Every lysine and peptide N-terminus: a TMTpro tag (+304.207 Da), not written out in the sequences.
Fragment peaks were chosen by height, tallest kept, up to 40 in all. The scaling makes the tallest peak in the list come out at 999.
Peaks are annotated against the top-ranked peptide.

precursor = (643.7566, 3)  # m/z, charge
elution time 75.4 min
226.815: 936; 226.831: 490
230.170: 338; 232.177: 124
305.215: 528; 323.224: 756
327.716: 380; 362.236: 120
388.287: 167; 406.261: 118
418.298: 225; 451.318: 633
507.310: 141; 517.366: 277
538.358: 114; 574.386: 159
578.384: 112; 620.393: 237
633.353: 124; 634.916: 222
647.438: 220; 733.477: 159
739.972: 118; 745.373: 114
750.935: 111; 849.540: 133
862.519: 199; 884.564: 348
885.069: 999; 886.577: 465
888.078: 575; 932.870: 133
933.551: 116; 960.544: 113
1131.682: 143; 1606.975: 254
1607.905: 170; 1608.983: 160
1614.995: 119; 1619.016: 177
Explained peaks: y1 at 451.318, b1 at 406.261, b2 at 507.310, b3 at 620.393, b4 at 733.477, b5 at 862.519, b6 at 933.551, b8^2 at 739.972, whole tag at 305.215
Candidate: TTLIEALKK
Match confidence: very high
Mods: only the fixed ones
Monoisotopic mass: 1928.2492 Da
Precursor error: -0.6 ppm
Matched intensity: 20%
Bonds covered: 7 of 8
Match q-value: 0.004
Residues whose order the peaks leave open: L7-K8

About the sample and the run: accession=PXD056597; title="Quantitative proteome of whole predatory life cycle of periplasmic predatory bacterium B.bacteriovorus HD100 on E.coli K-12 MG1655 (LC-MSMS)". Sample from Bdellovibrio bacteriovorus HD100. Peptides were generated by digestion with trypsin. MS/MS acquired on Orbitrap Fusion Lumos.